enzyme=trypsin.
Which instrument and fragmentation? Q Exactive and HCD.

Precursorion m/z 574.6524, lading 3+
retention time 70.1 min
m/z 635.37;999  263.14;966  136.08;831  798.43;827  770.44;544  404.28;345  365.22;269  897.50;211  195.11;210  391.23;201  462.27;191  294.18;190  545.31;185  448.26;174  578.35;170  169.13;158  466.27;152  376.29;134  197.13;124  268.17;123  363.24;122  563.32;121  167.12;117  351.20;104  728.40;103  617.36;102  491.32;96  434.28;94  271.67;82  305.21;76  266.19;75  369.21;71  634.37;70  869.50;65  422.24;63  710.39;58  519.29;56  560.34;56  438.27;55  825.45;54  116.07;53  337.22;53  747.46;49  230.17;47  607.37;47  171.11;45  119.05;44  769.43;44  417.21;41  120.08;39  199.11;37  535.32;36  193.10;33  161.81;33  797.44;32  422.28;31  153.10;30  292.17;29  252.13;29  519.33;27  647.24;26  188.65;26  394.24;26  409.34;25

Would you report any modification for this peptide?
Yes, report a TMTpro tag on the N-terminus.

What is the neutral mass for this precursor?
(m/z − 1.00728) × 3 = 1720.935 Da.

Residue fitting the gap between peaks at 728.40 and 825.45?
With a residue mass of 97.05, proline (P) matches the gap of 97.05.

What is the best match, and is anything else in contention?
[+304.2071]-VSSGYVPPPVATPF
Estimated probability: 99%
Could also be: nothing close

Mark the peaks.
imm F: 120.08
imm Y: 136.08
internal PP-CO: 167.12
internal VP-CO: 169.13
internal VA: 171.11
internal PP: 195.11
internal VP: 197.13
internal TP: 199.11
y2: 263.14
internal PVA: 268.17
internal PPP: 292.17
internal VPP: 294.18
tag ion: 305.21
internal PPVA: 365.22
internal PVAT: 369.21
a1: 376.29
internal VPPP: 391.23
b1: 404.28
y4-H2O: 417.21
internal PPPVA: 462.27
internal PPVAT: 466.27
b2: 491.32
b3-H2O: 560.34
internal PPPVAT: 563.32
b3: 578.35
a4: 607.37
b4-H2O: 617.36
b4: 635.37
y7-H2O: 710.39
y7: 728.40
a5: 770.44
b5: 798.43
y8: 825.45
a6: 869.50
b6: 897.50

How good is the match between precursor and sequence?
The calculated m/z comes out at 574.6526, for an error of -0.4 ppm.

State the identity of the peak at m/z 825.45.
Identity of m/z 825.45: y8 - the last 8 residues (PPPVATPF), charge 1+.

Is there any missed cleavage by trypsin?
No missed sites.